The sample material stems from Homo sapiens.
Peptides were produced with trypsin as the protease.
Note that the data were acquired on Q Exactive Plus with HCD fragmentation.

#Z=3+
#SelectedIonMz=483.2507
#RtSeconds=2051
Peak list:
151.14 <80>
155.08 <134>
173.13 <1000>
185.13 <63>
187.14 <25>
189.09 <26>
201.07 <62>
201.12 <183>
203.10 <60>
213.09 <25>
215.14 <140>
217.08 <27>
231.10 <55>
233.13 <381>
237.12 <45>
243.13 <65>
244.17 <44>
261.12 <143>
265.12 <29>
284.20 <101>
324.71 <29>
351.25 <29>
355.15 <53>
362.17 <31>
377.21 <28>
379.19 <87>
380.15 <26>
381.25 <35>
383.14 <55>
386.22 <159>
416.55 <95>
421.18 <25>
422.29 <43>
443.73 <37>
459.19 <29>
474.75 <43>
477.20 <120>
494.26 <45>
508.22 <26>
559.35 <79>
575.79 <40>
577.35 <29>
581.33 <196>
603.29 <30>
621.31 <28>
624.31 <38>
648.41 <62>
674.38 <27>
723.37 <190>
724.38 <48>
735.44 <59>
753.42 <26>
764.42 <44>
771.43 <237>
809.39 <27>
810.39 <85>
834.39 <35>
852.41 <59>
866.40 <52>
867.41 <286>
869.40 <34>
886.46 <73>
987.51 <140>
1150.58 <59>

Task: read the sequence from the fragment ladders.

The precursor's neutral mass is 1446.730 Da, given m/z 483.2507 and charge 3+.

y ions read from the C-terminal end; the starting point is water plus a proton (19.018):
y1 151.14: +132.12 = K(+4.03)
y3 351.25: +200.11 = a gap that fits L/I + S, or T + V (order open)
y4 422.29: +71.04 = A
y5 559.35: +137.06 = H
y6 674.38: +115.03 = D
y7 771.43: +97.05 = P
y8 886.46: +115.03 = D
y9 987.51: +101.05 = T
y10 1150.58: +163.07 = Y
The whole peptide (MH+) lies 297.16 above the last y ion, matching a gap, not read here

Combined: <297.16>YTDPDHA<200.11>K[Label:2H(4)]. These steps give only the mass of each gap.

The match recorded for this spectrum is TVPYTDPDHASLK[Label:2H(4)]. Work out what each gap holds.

TVP accounts for the 297.16 gap (calc. 297.169).
SL accounts for the 200.11 gap (calc. 200.116).
Peptide mass: 1446.729 Da (calculated).

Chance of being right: 99%
Identified fragments: 151.14 y_1; 351.25 y_3; 422.29 y_4; 559.35 y_5; 674.38 y_6; 771.43 y_7; 386.22 y_7^2; 886.46 y_8; 443.73 y_8^2; 987.51 y_9; 494.26 y_9^2; 1150.58 y_10; 575.79 y_10^2; 624.31 y_11^2; 416.55 y_11^3; 201.12 b_2; 753.42 y_7-18; 377.21 y_7-18^2; 173.13 a_2; 189.09 internal TD-28; 213.09 internal DP; 217.08 internal TD; 233.13 internal PY-28; 237.12 internal YT-28; 261.12 internal PY; 265.12 internal YT; 362.17 internal PYT; 380.15 internal YTD; 421.18 internal PDHA; 477.20 internal PYTD; 508.22 internal PDHAS